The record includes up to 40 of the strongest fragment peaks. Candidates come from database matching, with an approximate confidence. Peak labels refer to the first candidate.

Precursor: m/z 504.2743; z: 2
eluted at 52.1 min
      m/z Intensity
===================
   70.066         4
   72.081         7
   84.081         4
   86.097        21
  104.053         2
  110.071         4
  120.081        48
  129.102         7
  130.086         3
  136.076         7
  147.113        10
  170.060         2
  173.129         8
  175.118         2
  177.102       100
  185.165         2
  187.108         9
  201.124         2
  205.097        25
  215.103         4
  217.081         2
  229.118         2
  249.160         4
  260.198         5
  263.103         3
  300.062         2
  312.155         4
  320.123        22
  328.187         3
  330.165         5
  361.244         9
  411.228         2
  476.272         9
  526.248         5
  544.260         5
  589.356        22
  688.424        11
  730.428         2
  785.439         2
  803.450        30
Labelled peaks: y1 147.113 | y2 260.198 | y3 361.244 | y4 476.272 | y5 589.356 | y6 688.424 | y7 803.450 | b2 205.097 | b3 320.123 | y1-H2O 129.102 | y1-NH3 130.086 | y7-H2O 785.439 | a2 177.102 | int. DV-CO 187.108 | int. ID-CO 201.124 | int. DV 215.103 | int. DT 217.081 | int. ID 229.118 | int. FD 263.103 | int. IDT-H2O 312.155 | int. DVI 328.187 | int. IDT 330.165 | imm V 72.081 | imm K-NH3 84.081 | imm L/I 86.097 | imm F 120.081
Possible identities:
#1 GFDVIDTIK, 99%
Modifications: none | Matched intensity: 88% | Bond coverage: 7 of 8 | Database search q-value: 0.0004 | Neutral mass: 1006.534 Da | Order not shown by the fragments: G1-F2

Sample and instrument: Digestion: trypsin. Instrument used: Q Exactive HF.